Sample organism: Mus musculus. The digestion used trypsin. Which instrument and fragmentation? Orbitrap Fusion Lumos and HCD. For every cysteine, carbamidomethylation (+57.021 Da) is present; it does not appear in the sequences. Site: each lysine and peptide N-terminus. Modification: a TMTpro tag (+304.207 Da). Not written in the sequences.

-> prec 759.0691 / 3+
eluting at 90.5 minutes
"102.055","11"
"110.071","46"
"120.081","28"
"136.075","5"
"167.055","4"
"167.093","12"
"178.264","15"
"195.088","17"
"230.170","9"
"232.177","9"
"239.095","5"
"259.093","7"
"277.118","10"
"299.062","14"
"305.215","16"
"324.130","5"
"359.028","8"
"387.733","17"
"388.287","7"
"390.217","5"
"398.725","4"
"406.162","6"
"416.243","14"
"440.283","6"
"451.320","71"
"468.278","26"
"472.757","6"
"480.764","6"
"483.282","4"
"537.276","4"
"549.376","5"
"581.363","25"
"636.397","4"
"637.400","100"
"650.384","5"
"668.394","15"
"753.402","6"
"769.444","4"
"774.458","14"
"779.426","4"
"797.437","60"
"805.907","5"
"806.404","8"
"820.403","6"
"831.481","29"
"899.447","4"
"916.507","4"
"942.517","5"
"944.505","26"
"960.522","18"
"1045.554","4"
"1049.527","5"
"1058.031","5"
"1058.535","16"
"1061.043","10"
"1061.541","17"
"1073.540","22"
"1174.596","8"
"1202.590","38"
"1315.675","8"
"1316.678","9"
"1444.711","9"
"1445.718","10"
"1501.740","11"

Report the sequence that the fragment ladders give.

The precursor m/z of 759.0691 at charge 3+ translates to a neutral mass of 2274.185 Da.

Series: y; read from: C-terminus; start: water plus a proton (19.018):
y1 451.320: +432.302 = K(+304.21)
y2 637.400: +186.080 = W
y3 774.458: +137.058 = H
y4 831.481: +57.023 = G
y5 960.522: +129.041 = E
Gap from the last y ion to MH+: 1314.67 = an unassigned stretch

From a start of one proton (1.007), the b ions read from the N-terminal end:
b1 468.278: +467.271 = Y with the terminal +304.21
b2 581.363: +113.085 = L/I
b3 668.394: +87.031 = S
b4 797.437: +129.043 = E
b5 944.505: +147.068 = F
b6 1073.540: +129.035 = E
b7 1202.590: +129.050 = E
b8 1315.675: +113.085 = L/I
b9 1444.711: +129.036 = E
b10 1501.740: +57.029 = G
Taking water and the last b ion from MH+ leaves 755.44 = an unassigned stretch

matched_peptide = YLSEFEEIEGHWK; calculated_mass = 2274.182 Da. These steps cannot tell L from I.

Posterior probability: 99%
Peak labels:
102.055  imm. E
110.071  imm. H
120.081  imm. F
136.075  imm. Y
167.093  int(GH-CO)
195.088  int(GH)
259.093  int(EE)
277.118  int(EF)
305.215  tag ion
324.130  int(EGH)
387.733  y3++
406.162  int(EFE)
416.243  y4++
440.283  a1
451.320  y1
468.278  b1
480.764  y5++
581.363  b2
637.400  y2
650.384  b3-H2O
668.394  b3
769.444  a4
774.458  y3
779.426  b4-H2O
797.437  b4
831.481  y4
916.507  a5
942.517  y5-H2O
944.505  b5
960.522  y5
1045.554  a6
1073.540  b6
1174.596  a7
1202.590  b7
1315.675  b8
1316.678  b8 M+1
1444.711  b9
1445.718  b9 M+1
1501.740  b10